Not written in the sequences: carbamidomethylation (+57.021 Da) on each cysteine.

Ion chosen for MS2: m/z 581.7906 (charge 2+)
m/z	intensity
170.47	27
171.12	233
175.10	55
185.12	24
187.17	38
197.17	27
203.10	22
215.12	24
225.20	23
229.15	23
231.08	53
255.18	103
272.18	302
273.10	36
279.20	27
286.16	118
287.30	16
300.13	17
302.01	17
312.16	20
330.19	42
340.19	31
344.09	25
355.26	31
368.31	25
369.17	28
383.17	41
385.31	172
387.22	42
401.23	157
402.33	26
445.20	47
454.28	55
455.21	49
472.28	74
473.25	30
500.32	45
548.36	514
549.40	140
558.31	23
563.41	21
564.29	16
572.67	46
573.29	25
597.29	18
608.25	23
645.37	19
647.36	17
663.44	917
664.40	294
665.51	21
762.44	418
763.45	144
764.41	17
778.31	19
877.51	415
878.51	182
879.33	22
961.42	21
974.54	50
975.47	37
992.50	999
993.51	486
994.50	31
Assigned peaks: 175.10 is y1, 272.18 is y2, 385.31 is y3, 548.36 is y4, 663.44 is y5, 762.44 is y6, 877.51 is y7, 992.50 is y8, 171.12 is b2, 286.16 is b3, 401.23 is b4, 500.32 is b5, 778.31 is b7, 255.18 is y2-NH3, 368.31 is y3-NH3, 645.37 is y5-H2O, 974.54 is y8-H2O, 383.17 is b4-H2O, 597.29 is b6-H2O, 472.28 is a5, 402.33 is b4 M+1, 549.40 is y4 M+1, 664.40 is y5 M+1, 763.45 is y6 M+1, 878.51 is y7 M+1, 993.51 is y8 M+1
Proposed peptides:
1. GLDDVDYLPR (prob. 99%)
Modifications: none
Elemental formula: C51H79N13O18
Error: +0.0 ppm
Matched intensity: 84%
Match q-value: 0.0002
Neutral mass: 1161.567 Da
Order not shown by the fragments: G1-L2

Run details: Conditions of this sample: organism: enrichment culture (Acetobacterium wieringae and Comamonas sp.); material: cells; medium: H2/bicarbonate minimal medium; treatment: isoprene; time: 10 days. Digest: trypsin. Note that the data were acquired on Orbitrap Fusion Lumos with HCD fragmentation. The fragment scans are low resolution (about ±0.5 m/z).